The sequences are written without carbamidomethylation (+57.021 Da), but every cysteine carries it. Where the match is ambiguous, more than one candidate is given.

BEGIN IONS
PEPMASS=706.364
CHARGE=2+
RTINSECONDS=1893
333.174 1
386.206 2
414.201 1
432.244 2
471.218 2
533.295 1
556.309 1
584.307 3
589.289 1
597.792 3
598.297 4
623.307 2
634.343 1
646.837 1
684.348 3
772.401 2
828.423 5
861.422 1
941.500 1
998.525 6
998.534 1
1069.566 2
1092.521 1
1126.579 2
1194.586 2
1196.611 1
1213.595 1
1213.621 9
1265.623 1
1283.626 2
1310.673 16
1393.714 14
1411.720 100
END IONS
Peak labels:
  333.174 y3
  386.206 y7++
  414.201 b5
  432.244 y4
  471.218 b6
  533.295 y5
  556.309 a7
  584.307 b7
  597.792 b13++
  598.297 y13-H2O++
  623.307 b8-H2O
  634.343 y6
  646.837 y14-H2O++
  828.423 y8
  861.422 b10-H2O
  941.500 y9
  998.525 y10
  1069.566 y11
  1126.579 y12
  1194.586 b13
  1196.611 y13-NH3
  1213.621 y13
  1265.623 b14
  1310.673 y14
  1411.720 precursor
Best candidate: TPSGAGIGHTTVDAK (secure, 99%)
PTMs: none
Calculated monoisotopic mass: 1410.7103 Da
Backbone bonds with an ion: 14 of 14
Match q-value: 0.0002
Order not shown by the fragments: none

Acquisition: Proteins were digested with trypsin. Instrument: timsTOF HT.